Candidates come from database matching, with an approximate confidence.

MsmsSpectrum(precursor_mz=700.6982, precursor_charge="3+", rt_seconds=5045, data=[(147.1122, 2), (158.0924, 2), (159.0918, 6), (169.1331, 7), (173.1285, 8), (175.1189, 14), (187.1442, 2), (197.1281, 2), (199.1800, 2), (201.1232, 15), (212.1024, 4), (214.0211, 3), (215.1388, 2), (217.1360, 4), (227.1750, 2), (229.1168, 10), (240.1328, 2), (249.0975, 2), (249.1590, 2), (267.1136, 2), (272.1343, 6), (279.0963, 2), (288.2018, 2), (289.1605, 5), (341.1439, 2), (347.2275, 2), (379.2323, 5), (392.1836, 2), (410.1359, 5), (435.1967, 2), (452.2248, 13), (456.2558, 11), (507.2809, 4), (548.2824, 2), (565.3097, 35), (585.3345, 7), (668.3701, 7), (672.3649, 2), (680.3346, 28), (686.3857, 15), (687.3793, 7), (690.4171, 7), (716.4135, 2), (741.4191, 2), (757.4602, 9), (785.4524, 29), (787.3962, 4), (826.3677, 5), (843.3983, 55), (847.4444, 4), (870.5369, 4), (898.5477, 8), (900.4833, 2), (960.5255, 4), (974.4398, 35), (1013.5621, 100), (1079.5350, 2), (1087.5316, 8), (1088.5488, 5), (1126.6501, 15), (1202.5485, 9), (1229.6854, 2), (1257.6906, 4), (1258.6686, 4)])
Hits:
1) ILRSDTVLDIMYDLYNR, 0.99
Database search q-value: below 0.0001
Organism: Dreissena polymorpha
Measured neutral mass: 2099.073 Da
Marked peaks:
y1 +R	175.1189
y2 +N	289.1605
y3 +Y	452.2248
y4 +L	565.3097
y5 +D	680.3346
y6 +Y	843.3983
y7 +M	974.4398
y8 +I	1087.5316
y9 +D	1202.5485
b2 +IL	227.1750
b5 +RSD	585.3345
b6 +T	686.3857
b7 +V	785.4524
b9 +LD	1013.5621
b9++	507.2809
b10 +I	1126.6501
b11 +M	1257.6906
y1-NH3	158.0924
y2-NH3	272.1343
y3-NH3	435.1967
y4-NH3	548.2824
y6-NH3	826.3677
b6-H2O	668.3701
a2	199.1800
a7	757.4602
a11	1229.6854
int. TV-CO	173.1285
int. TV	201.1232
int. LD	229.1168
int. YD	279.0963
int. YDL	392.1836
int. MYD	410.1359

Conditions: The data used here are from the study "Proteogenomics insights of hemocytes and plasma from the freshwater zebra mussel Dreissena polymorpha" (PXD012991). The sample was prepared from Dreissena polymorpha. Enzyme: trypsin. Instrument of acquisition: Q Exactive.